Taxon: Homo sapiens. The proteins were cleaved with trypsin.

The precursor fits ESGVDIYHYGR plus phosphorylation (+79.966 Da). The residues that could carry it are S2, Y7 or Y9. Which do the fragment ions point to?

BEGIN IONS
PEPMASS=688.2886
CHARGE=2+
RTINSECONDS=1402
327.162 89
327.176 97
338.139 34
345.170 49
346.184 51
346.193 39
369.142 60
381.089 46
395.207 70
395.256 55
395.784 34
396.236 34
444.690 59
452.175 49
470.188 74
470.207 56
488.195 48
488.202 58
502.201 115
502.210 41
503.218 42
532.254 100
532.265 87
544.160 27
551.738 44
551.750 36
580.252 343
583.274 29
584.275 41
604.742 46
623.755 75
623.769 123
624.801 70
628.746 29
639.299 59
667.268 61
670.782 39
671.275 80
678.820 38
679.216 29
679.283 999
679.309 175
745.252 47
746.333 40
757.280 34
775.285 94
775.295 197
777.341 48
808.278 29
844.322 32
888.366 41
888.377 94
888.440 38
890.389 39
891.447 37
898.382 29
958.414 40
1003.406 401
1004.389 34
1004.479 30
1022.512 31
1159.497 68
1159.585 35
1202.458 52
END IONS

When tested against y3 at 395.207, y4 at 532.265 and b7 at 844.322, the placement at Y7 holds and the placement at Y9 does not. Supporting ion data: y9++ at 580.252, y5 at 775.295 and y7 at 1003.406. Fit: Y7, not S2. The peptide is ESGVDIY[+79.9663]HYGR; the site is Y7.

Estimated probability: 0.99
Identified fragments: {"395.21": "y3", "532.27": "y4", "775.30": "y5", "888.38": "y6", "444.69": "y6++", "1003.41": "y7", "502.20": "y7++", "551.74": "y8++", "1159.50": "y9", "580.25": "y9++", "623.77": "y10++", "488.20": "b5", "844.32": "b7", "470.19": "b5-H2O", "583.27": "b6-H2O", "639.30": "p-H3PO4++", "679.28": "p-H2O++", "544.16": "internal Y[+79.9663]HY"}